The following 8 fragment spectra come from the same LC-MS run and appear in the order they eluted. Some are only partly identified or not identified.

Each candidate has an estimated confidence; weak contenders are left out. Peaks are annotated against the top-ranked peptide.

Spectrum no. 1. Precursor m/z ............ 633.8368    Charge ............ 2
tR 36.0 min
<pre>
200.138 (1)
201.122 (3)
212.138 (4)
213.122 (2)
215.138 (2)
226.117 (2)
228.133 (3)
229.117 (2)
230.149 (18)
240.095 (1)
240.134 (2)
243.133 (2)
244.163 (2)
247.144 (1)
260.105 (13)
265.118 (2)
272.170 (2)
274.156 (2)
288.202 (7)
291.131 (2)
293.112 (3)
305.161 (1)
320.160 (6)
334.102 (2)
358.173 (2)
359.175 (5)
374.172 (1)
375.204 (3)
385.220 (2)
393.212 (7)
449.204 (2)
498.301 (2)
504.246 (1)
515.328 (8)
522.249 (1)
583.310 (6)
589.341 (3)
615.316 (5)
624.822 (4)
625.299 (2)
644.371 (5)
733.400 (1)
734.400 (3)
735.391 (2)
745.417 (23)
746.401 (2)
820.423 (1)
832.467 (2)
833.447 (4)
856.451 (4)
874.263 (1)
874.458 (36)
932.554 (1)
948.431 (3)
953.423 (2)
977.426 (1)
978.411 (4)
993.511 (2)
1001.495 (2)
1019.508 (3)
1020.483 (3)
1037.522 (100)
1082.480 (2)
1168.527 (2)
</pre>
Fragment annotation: 200.14 [int. LN-CO] | 212.14 [b2-H2O] | 213.12 [b2-NH3] | 215.14 [int. EL-CO] | 228.13 [int. LN] | 230.15 [b2] | 243.13 [int. EL] | 265.12 [int. YE-CO] | 288.20 [y2] | 293.11 [int. YE] | 375.20 [b3-H2O] | 385.22 [y3-NH3] | 393.21 [b3] | 498.30 [y4-NH3] | 504.25 [b4-H2O] | 515.33 [y4] | 522.25 [b4] | 583.31 [y9++] | 644.37 [y5] | 745.42 [y6] | 856.45 [y7-H2O] | 874.46 [y7] | 1019.51 [y8-H2O] | 1037.52 [y8]
What it could be:
1) TKYETELNLR (0.99)
Elemental formula: C55H91N15O19; Mass error: -2.0 ppm; Matched intensity: 70%; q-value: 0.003; Neutral mass: 1265.659 Da; Residues the ladder does not order: L7-N8, L9-R10

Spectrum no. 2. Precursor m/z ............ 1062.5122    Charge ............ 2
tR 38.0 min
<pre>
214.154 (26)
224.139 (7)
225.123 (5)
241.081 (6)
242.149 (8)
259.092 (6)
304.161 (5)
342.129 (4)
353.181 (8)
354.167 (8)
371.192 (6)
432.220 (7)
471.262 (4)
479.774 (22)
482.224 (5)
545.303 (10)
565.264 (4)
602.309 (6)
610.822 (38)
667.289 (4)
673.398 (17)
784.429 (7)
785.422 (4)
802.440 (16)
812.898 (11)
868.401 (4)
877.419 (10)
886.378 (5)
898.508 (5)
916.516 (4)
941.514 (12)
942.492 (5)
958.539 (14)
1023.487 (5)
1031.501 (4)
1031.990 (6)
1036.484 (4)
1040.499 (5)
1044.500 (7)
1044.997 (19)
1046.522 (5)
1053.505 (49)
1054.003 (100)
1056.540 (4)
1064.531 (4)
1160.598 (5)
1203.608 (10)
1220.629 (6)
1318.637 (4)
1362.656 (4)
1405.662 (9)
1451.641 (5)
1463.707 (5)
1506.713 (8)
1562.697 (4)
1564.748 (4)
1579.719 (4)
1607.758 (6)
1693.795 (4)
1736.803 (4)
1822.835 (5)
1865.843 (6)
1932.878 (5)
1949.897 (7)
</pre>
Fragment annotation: 214.15 [a2] | 224.14 [b2-H2O] | 225.12 [b2-NH3] | 241.08 [int. EE-H2O] | 242.15 [b2] | 259.09 [int. EE] | 304.16 [y2] | 353.18 [b3-H2O] | 354.17 [b3-NH3] | 371.19 [b3] | 432.22 [y3] | 482.22 [b4-H2O] | 545.30 [y4] | 602.31 [y9-NH3++] | 610.82 [y9++] | 673.40 [y5] | 784.43 [y6-H2O] | 802.44 [y6] | 812.90 [y13++] | 877.42 [y14++] | 886.38 [b8-H2O] | 941.51 [y7-NH3] | 958.54 [y7] | 1053.51 [precursor-H2O++] | 1054.00 [precursor-NH3++] | 1056.54 [y8-NH3] | 1203.61 [y9-NH3] | 1220.63 [y9] | 1318.64 [y10-NH3] | 1405.66 [y11-NH3] | 1506.71 [y12-NH3] | 1562.70 [b13-NH3] | 1579.72 [b13] | 1607.76 [y13-NH3] | 1736.80 [y14-NH3] | 1865.84 [y15-NH3] | 1932.88 [b16-NH3] | 1949.90 [b16]
What it could be:
1) QIEETTSDFDREKLQER (0.99)
Elemental formula: C88H142N26O35; Mass error: -1.5 ppm; Matched intensity: 76%; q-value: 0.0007; Neutral mass: 2123.010 Da; Residues the ladder does not order: Q1-I2, T5-D8, F9-D10

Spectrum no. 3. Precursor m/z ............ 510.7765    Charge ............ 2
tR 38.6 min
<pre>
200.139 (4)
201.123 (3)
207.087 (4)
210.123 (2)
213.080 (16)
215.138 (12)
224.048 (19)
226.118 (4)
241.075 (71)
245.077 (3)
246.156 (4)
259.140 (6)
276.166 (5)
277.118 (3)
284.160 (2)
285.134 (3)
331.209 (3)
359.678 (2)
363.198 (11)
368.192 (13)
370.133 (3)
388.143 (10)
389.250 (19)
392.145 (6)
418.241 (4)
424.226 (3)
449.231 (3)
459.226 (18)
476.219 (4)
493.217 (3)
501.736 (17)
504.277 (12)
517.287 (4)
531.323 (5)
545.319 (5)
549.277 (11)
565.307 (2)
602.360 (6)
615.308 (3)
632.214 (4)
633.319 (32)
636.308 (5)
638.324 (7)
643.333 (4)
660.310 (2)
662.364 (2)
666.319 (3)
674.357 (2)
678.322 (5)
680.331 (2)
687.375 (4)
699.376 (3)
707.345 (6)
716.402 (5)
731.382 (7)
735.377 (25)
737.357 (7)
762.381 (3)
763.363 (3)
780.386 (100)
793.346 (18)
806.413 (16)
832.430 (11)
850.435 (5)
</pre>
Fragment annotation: 215.14 [b2] | 259.14 [y2-NH3] | 276.17 [y2] | 359.68 [y6-NH3++] | 363.20 [y3] | 368.19 [y6++] | 638.32 [y5] | 735.38 [y6] | 806.41 [y7]
What it could be:
1) TLAPQFSTR (0.75)
Neutral mass: 1019.538 Da

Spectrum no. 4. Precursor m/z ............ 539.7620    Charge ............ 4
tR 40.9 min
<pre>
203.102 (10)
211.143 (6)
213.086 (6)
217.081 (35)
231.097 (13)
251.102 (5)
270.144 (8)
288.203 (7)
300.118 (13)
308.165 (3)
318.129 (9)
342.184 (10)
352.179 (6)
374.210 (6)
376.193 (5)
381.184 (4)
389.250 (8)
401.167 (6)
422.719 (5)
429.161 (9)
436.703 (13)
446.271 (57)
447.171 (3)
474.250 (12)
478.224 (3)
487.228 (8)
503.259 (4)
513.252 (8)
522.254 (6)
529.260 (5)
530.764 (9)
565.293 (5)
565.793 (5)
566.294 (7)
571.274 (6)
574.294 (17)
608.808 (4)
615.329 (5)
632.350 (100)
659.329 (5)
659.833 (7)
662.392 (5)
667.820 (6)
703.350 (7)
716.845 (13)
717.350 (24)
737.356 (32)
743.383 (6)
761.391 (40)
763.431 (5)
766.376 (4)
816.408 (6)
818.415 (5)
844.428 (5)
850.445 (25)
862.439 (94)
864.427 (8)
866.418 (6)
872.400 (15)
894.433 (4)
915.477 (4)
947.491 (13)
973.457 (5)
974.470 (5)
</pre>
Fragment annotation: nothing assigned
What it could be: not identified
Neutral mass: 2155.019 Da

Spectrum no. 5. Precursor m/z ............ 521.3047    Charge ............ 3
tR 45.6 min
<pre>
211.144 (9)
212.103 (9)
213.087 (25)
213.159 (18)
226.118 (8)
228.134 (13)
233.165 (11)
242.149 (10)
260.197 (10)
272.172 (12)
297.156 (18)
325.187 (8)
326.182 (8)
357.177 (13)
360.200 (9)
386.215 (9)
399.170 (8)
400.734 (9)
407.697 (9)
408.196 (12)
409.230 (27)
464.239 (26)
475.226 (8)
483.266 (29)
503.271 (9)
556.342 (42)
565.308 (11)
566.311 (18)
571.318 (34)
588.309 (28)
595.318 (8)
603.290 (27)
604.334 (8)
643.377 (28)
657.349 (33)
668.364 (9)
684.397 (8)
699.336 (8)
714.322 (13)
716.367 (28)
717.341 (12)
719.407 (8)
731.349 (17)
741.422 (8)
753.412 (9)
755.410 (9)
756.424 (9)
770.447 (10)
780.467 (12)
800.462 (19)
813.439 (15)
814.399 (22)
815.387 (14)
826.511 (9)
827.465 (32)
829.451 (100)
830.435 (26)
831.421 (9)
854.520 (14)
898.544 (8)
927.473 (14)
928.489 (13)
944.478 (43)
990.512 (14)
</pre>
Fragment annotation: nothing assigned
What it could be: no peptide assigned
Neutral mass: 1560.892 Da

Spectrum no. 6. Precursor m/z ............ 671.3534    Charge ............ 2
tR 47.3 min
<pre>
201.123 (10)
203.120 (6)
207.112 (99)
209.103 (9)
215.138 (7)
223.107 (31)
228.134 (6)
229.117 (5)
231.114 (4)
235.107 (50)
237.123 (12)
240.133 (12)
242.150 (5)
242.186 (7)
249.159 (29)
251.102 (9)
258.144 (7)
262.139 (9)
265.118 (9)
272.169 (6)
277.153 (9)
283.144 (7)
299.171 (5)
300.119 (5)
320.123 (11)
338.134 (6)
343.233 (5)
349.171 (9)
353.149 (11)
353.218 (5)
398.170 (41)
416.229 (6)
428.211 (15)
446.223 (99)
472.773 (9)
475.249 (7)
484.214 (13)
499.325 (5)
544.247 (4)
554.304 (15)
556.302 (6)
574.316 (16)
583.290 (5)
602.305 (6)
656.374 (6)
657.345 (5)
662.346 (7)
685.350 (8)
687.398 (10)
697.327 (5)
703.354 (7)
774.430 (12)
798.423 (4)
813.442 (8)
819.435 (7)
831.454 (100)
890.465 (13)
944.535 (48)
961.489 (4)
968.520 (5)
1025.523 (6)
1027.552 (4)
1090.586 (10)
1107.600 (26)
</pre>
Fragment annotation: 201.12 [int. SL] | 207.11 [a2] | 235.11 [b2] | 240.13 [int. IGS-H2O] | 242.19 [int. LK] | 249.16 [int. YI-CO] | 258.14 [int. IGS] | 262.14 [y2] | 277.15 [int. YI] | 300.12 [int. PSD] | 349.17 [y3] | 398.17 [b3] | 416.23 [y8++] | 428.21 [y4-H2O] | 446.22 [y4] | 472.77 [y9++] | 554.30 [y10++] | 556.30 [y5-H2O] | 574.32 [y5] | 662.35 [precursor-H2O++] | 687.40 [y6] | 774.43 [y7] | 813.44 [y8-H2O] | 831.45 [y8] | 944.54 [y9] | 1107.60 [y10]
What it could be:
1) SFYIGSLKPSDK (0.99)
Elemental formula: C62H96N14O19; Mass error: -4.0 ppm; Matched intensity: 70%; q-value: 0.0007; Neutral mass: 1340.692 Da; Residues the ladder does not order: S1-F2, D11-K12

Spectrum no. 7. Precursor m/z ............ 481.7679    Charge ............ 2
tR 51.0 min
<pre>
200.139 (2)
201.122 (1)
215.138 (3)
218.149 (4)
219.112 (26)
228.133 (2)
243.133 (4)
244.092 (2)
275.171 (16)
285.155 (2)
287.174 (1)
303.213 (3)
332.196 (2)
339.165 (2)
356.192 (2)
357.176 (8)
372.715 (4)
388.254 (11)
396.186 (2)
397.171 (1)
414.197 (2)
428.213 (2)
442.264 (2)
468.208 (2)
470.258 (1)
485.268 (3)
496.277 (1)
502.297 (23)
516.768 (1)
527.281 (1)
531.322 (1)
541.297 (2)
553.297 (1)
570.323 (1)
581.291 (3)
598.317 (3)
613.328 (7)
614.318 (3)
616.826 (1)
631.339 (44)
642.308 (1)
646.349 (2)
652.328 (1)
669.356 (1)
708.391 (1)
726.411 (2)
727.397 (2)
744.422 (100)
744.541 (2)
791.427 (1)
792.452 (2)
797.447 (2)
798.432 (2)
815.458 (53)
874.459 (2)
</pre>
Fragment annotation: 200.14 [y2-H2O] | 201.12 [y2-NH3] | 218.15 [y2] | 219.11 [b2] | 244.09 [int. DQ] | 275.17 [y3] | 332.20 [b3] | 357.18 [int. IDQ] | 372.72 [y7++] | 388.25 [y4] | 414.20 [int. DQLG] | 428.21 [int. AIDQ] | 470.26 [int. IDQL] | 613.33 [y6-H2O] | 614.32 [y6-NH3] | 631.34 [y6] | 726.41 [y7-H2O] | 727.40 [y7-NH3] | 744.42 [y7] | 797.45 [y8-H2O] | 798.43 [y8-NH3] | 815.46 [y8]
What it could be:
1) FAIDQLGAK (0.90)
Elemental formula: C44H71N11O13; Mass error: -2.1 ppm; Matched intensity: 78%; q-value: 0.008; Neutral mass: 961.521 Da; Residues the ladder does not order: D4-Q5, A8-K9

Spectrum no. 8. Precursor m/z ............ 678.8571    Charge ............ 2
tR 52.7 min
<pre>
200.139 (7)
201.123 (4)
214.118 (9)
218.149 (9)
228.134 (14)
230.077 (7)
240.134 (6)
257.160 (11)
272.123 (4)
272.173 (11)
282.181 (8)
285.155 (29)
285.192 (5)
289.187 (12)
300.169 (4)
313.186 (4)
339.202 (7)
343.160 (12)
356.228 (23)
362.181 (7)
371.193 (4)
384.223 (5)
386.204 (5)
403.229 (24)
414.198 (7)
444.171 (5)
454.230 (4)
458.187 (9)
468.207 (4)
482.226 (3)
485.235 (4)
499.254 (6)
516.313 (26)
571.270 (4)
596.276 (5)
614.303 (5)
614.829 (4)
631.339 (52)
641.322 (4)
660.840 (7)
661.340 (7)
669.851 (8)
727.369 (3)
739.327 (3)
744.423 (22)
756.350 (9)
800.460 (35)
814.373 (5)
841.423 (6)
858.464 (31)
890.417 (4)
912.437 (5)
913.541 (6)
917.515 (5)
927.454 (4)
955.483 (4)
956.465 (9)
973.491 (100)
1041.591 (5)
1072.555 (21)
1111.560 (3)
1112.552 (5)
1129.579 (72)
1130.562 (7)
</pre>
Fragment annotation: 200.14 [a3] | 201.12 [y2-NH3] | 214.12 [int. GVG] | 218.15 [y2] | 228.13 [b3] | 230.08 [int. DN] | 257.16 [a4] | 272.12 [int. GVD] | 285.16 [b4] | 289.19 [y3] | 313.19 [int. GVGV] | 343.16 [int. DNI] | 356.23 [a5] | 371.19 [int. VGVD] | 384.22 [b5] | 386.20 [y4-NH3] | 403.23 [y4] | 414.20 [int. DLNA] | 458.19 [int. DNID] | 499.25 [b6] | 516.31 [y5] | 614.83 [y12++] | 631.34 [y6] | 669.85 [precursor-H2O++] | 744.42 [y7] | 858.46 [y8] | 955.48 [y9-H2O] | 956.47 [y9-NH3] | 973.49 [y9] | 1072.56 [y10] | 1112.55 [y11-NH3] | 1129.58 [y11]
What it could be:
1) AGVGVDNIDLNAAK (0.99)
Elemental formula: C57H97N17O21; Mass error: -3.6 ppm; Matched intensity: 74%; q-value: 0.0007; Neutral mass: 1355.700 Da; Residues the ladder does not order: A1-G2, A13-K14

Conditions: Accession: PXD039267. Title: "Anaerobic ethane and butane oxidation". Experimental condition: organism: enrichment culture dominated by Candidatus Alkanivorans nitratireducens; material: enrichment culture cells; treatment: butane and nitrate; time: Phase 2 (nitrite reduction after nitrate depletion); setting: anaerobic bioreactor. Proteolysis was carried out with trypsin. Data were collected with HCD fragmentation on Q Exactive.